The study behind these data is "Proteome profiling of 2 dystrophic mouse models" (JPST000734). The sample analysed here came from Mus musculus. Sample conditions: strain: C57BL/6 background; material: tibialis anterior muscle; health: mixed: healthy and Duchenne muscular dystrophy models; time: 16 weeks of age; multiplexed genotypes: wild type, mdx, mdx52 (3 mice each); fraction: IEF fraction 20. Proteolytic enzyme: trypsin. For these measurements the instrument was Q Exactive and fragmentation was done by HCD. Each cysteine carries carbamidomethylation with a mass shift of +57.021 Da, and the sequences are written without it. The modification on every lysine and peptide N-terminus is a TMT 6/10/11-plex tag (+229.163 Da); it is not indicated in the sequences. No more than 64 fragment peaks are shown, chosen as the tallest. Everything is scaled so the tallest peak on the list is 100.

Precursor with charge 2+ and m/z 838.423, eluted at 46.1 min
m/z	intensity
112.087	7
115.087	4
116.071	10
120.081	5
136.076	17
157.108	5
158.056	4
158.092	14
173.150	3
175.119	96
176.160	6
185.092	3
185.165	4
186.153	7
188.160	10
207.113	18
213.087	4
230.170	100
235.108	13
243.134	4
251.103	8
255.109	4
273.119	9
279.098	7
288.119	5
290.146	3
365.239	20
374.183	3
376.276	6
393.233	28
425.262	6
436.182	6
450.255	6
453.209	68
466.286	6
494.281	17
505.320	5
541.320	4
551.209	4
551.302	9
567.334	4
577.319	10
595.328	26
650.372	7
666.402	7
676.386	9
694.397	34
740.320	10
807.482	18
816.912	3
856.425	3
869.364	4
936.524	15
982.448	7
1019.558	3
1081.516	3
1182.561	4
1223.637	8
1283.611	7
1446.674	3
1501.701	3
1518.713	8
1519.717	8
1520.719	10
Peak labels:
112.087  imm. R-17
136.076  imm. Y
157.108  y1-18
158.092  y1-17
175.119  y1
230.170  cleaved tag
243.134  int. LE
251.103  int. DY-28
273.119  y2-17
279.098  int. DY
288.119  int. TAD
290.146  y2
365.239  a1
393.233  b1
436.182  y3-17
453.209  y3
466.286  a2
494.281  b2
551.209  y4-17
567.334  a3
577.319  b3-18
595.328  b3
666.402  a4
676.386  b4-18
694.397  b4
740.320  y6
807.482  b5
869.364  y7
936.524  b6
982.448  y8
1019.558  b7-18
1081.516  y9
1182.561  y10
1223.637  b9
1283.611  y11
Leading candidate: YTTVLETADYDR
How sure: 0.99
Next best: none
PTMs: only the fixed ones
Formula: C71[13C]4H115N16[15N]O26
Intensity explained: 77%
Bond coverage: 9 of 11
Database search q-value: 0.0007
Protein: Nebulin (Neb, A0A571BF58)
Protein positions: 5404-5415
Stretches of unproven order: T7-D9